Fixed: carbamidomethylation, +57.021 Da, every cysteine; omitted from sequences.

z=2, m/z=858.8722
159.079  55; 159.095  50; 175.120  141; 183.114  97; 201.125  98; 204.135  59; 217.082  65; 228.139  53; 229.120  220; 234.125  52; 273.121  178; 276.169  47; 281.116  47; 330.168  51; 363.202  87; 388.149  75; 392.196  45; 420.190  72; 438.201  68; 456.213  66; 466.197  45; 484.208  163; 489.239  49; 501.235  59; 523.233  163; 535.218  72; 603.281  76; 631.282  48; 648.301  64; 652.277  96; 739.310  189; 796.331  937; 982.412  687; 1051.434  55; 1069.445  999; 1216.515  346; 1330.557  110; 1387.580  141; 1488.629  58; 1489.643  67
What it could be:
1. LDTGNFSWGSECSTR 99%
Molecular formula: C71H105N21O27S
Theoretical neutral mass: 1715.7209 Da
Share of listed intensity explained: 88%
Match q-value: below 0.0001
From protein: 40S ribosomal protein S8 (RpS8, Q5UAN6)
Position in protein: 60-74
Organism: Bombyx mori
Neutral mass: 1715.730 Da
Order taken from the database: L1-D2
Assigned peaks:
ion	m/z
internal TG	159.079
imm(W)	159.095
y1	175.120
a2	201.125
internal DT	217.082
b2	229.120
internal TGN	273.121
y2	276.169
b3	330.168
y3	363.202
internal DTGN	388.149
internal TGNF	420.190
b5-NH3	484.208
b5	501.235
y4	523.233
b6-NH3	631.282
b6	648.301
y5	652.277
y6	739.310
y7	796.331
y8	982.412
y9-H2O	1051.434
y9	1069.445
y10	1216.515
y11	1330.557
y12	1387.580
y13	1488.629
y13 13C	1489.643

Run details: The biological source of the sample is Bombyx mori. Sample details: material: whole animal; time: egg, freshly laid (white); stage: egg. The proteins were cleaved with trypsin. The peptide ions were fragmented by HCD; the mass spectrometer was Orbitrap Exploris 480.